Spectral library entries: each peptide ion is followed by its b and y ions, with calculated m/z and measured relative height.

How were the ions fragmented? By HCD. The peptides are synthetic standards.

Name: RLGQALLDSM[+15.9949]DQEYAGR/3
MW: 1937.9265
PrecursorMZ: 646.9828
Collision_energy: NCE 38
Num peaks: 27
175.119 21 y1
228.140 4 b4++
232.140 26 y2
263.658 5 b5++
270.192 2 b2
298.145 5 y5++
303.178 35 y3
320.200 3 b6++
327.214 5 b3
376.742 3 b7++
455.272 38 b4
466.241 60 y4
477.772 1 b9++
526.310 100 b5
595.283 43 y5
639.394 89 b6
707.319 11 y12++
723.342 42 y6
752.478 27 b7
838.369 38 y7
867.505 58 b8
954.537 10 b9
985.404 2 y8
1072.436 2 y9
1101.572 1 b10
1187.463 3 y10
1216.599 2 b11

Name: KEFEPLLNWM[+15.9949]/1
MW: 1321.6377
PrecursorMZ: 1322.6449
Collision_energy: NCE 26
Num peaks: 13
352.133 3 y2
466.175 7 y3
534.256 4 b4
579.260 5 y4
631.309 2 b5
744.393 35 b6
789.396 100 y6
857.477 100 b7
918.439 8 y7
971.520 60 b8
1065.507 9 y8
1157.599 76 b9
1194.550 4 y9

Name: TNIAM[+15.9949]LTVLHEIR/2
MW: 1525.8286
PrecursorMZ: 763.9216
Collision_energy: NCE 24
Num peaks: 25
175.119 26 y1
216.098 100 b2
288.203 37 y2
329.182 54 b3
400.219 26 b4
417.246 28 y3
547.254 32 b5
554.305 72 y4
564.316 16 y9++
599.834 56 y10++
656.376 68 y11++
660.339 16 b6
667.389 70 y5
713.398 16 y12++
761.386 12 b7
766.457 42 y6
867.505 96 y7
973.539 9 b9
980.589 65 y8
1110.598 9 b10
1127.624 47 y9
1198.661 77 y10
1239.640 19 b11
1311.745 11 y11
1352.724 11 b12

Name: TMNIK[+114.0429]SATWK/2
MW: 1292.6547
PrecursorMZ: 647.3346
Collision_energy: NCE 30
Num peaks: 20
147.113 23 y1
233.095 43 b2
333.192 21 y2
347.138 49 b3
417.727 3 y6++
434.240 20 y3
460.222 9 b4
474.269 18 y7++
505.277 24 y4
531.291 32 y8++
592.309 71 y5
596.811 11 y9++
702.360 8 b5
789.392 2 b6
834.447 100 y6
860.429 2 b7
947.531 50 y7
961.477 3 b8
1061.574 99 y8
1147.556 2 b9

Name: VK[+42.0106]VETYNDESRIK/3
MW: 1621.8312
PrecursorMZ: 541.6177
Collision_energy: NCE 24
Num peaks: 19
147.113 1 y1
270.181 23 b2
316.690 2 y5++
369.250 5 b3
374.203 1 y6++
431.225 3 y7++
498.292 1 b4
503.330 3 y4
512.757 2 y8++
563.280 7 y9++
599.340 3 b5
627.802 21 y10++
632.373 3 y5
677.336 100 y11++
682.328 1 b11++
747.400 4 y6
762.403 30 b6
861.442 4 y7
1125.553 1 y9

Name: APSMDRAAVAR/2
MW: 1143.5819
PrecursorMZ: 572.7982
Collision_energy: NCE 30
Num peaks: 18
169.097 18 b2
175.119 86 y1
246.156 8 y2
256.129 9 b3
322.204 100 y6++
345.224 4 y3
379.717 3 y7++
416.262 4 y4
450.224 4 b9++
487.299 19 y5
488.753 11 y9++
502.197 11 b5
537.280 22 y10++
643.400 5 y6
658.298 3 b6
800.372 8 b8
899.440 24 b9
970.477 58 b10